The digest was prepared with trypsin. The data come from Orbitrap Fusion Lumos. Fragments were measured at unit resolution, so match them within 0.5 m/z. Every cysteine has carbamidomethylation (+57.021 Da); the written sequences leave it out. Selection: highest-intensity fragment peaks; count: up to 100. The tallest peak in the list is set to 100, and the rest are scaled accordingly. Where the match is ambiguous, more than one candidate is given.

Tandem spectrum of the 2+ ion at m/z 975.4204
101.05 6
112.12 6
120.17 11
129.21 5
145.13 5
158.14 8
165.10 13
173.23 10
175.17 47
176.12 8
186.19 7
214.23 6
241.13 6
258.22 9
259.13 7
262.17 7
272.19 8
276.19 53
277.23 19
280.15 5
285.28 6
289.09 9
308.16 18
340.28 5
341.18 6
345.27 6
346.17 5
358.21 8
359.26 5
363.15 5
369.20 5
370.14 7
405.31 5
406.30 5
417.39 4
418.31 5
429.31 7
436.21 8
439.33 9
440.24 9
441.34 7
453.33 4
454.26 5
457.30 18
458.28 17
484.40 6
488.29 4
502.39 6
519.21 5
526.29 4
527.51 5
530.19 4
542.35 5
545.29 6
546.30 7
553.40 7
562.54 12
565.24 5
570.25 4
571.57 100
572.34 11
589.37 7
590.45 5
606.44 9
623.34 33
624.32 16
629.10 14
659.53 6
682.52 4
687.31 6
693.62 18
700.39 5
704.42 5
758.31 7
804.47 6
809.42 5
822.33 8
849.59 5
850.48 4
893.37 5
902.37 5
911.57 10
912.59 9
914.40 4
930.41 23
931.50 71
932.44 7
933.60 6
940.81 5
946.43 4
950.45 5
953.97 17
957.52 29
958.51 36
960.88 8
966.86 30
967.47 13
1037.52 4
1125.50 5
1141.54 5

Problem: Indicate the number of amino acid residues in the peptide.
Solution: 16 residues.

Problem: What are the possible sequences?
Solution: FCQEEDSSTSRPYTSR
How sure: 99%
Other possibilities: none in contention

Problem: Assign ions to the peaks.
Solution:
158.14 y1-NH3+
175.17 y1+
262.17 y2+
280.15 a2+
308.16 b2+
345.27 y3-H2O+
363.15 y3+
418.31 b3-H2O+
436.21 b3+
526.29 y4+
562.54 y10-H2O++
565.24 b4+
571.57 y10++
606.44 y5-NH3+
623.34 y5+
624.32 y5+ M+1
629.10 y11++
693.62 y12++
809.42 b6+
950.45 y8-NH3+
967.47 y8+
1037.52 y9-NH3+
1141.54 y10+

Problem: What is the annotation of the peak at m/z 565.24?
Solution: m/z 565.24, ion b4+, the first 4 residues (FCQE), charge 1+.